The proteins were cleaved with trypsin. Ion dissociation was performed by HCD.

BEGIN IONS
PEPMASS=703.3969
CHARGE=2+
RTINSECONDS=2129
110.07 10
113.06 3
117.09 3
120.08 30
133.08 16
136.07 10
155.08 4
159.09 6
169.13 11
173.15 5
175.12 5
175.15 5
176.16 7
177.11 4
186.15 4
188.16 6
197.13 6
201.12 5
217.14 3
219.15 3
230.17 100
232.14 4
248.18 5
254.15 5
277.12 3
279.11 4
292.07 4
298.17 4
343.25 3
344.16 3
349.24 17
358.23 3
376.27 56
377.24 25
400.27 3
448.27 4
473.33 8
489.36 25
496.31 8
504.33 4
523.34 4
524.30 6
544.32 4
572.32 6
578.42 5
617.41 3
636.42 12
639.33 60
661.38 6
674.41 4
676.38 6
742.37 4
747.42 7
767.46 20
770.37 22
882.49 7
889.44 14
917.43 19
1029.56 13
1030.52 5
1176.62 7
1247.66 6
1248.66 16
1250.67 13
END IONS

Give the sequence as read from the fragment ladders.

Converting the precursor at m/z 703.3969 (2+) to neutral mass gives 1404.779 Da.

Here is the y series, read from the C-terminus and starting from water plus a proton (19.018):
y1 376.27: +357.25 = K(+229.16)
y2 489.36: +113.09 = L/I
y3 636.42: +147.06 = F
y4 767.46: +131.04 = M
y5 882.49: +115.03 = D
y6 1029.56: +147.07 = F
MH+ minus the last y ion: 376.23 = F with the terminal +229.16

b-ion series, N-terminus onward, starting at 1.007 (a proton):
b1 377.24: +376.23 = F with the terminal +229.16
b2 524.30: +147.06 = F
b3 639.33: +115.03 = D
b4 770.37: +131.04 = M
b5 917.43: +147.06 = F
b6 1030.52: +113.09 = L/I
What remains between the final b ion and the whole peptide (MH+, less water)? 357.26 = K(+229.16)

The peptide matched here is [+229.1629]-FFDMFLK[+229.1629]; its mass is calculated as 1404.788 Da. Note that the steps do not separate L from I.

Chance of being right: 0.99
Explained peaks: [(376.27, "y1"), (489.36, "y2"), (636.42, "y3"), (767.46, "y4"), (882.49, "y5"), (1029.56, "y6"), (377.24, "b1"), (524.30, "b2"), (639.33, "b3"), (770.37, "b4"), (917.43, "b5"), (1030.52, "b6"), (349.24, "a1"), (496.31, "a2"), (742.37, "a4"), (889.44, "a5"), (279.11, "internal MF"), (120.08, "immonium F"), (230.17, "intact tag")]